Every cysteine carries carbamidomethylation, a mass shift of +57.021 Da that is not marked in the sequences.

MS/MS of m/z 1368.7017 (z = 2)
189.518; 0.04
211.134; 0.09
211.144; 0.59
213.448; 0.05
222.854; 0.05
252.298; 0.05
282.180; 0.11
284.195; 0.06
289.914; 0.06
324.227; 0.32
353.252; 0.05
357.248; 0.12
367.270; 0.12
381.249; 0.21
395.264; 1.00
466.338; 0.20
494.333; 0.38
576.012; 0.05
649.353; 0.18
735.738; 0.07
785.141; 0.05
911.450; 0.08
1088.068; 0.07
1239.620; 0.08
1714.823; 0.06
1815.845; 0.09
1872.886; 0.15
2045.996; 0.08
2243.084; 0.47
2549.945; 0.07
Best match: PLIAVPTTAGTGSETTGSAIFDYEPLK
Match confidence: high, 90%
Runners-up: none found
Mods: none; Monoisotopic mass: 2735.3905 Da; Precursor error: -0.6 ppm; Matched intensity: 82%; Bonds covered: 11 of 26; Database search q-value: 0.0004; Protein: Hydroxyacid-oxoacid transhydrogenase, mitochondrial (ADHFE1, A0A671TVC4); Species: Sparus aurata; Measured neutral mass: 2735.389 Da
Ion assignments:
211.144: b2
284.195: int IAV
324.227: b3
357.248: y3
367.270: a4
381.249: int IAVP
395.264: b4
466.338: a5
494.333: b5
649.353: y5
911.450: y7
1239.620: y11
1714.823: y16
1815.845: y17
1872.886: y18
2243.084: y22

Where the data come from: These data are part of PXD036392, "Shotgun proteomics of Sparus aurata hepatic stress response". In terms of species, the sample is from Sparus aurata. Liver proteins extracted in urea/thiourea/CHAPS, cleaned up, SP3 digestion with Trypsin/LysC; 500 ng peptides on nanoLC (50 cm C18 EASY-Spray) coupled to Q Exactive, positive-mode DDA top-10 HCD, label-free. Sample conditions: material: liver; trial: hypoxia; time: 48 h. Proteins were cut into peptides with trypsin. Run on Q Exactive.